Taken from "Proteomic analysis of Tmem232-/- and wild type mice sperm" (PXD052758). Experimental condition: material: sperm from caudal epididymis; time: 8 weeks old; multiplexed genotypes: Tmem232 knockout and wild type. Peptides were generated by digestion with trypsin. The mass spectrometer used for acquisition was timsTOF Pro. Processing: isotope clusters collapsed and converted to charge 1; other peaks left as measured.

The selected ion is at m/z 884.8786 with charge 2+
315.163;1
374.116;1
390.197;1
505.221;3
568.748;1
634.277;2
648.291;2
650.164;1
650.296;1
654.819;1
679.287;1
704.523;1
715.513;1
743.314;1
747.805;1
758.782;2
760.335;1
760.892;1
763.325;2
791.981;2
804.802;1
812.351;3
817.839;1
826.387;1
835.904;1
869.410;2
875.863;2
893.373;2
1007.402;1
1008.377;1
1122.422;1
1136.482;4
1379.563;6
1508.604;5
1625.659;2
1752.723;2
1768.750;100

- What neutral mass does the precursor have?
  1767.743 Da = 2 × (m/z − 1.00728).

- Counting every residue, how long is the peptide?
  14 residues in total.

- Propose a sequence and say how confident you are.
  - FLEDEKDEDENETR (99%)

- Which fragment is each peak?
  648.291: y5; 763.325: y6; 1007.402: y8; 1379.563: y11; 1508.604: y12; 390.197: b3; 505.221: b4; 634.277: b5; 875.863: parent-H2O 2+; 1768.750: parent

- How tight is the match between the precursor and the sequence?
  Referenced to the computed m/z of 884.8790, the error is -0.5 ppm.

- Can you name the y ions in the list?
  y5, y6, y8, y11 and y12.

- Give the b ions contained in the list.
  b3, b4 and b5.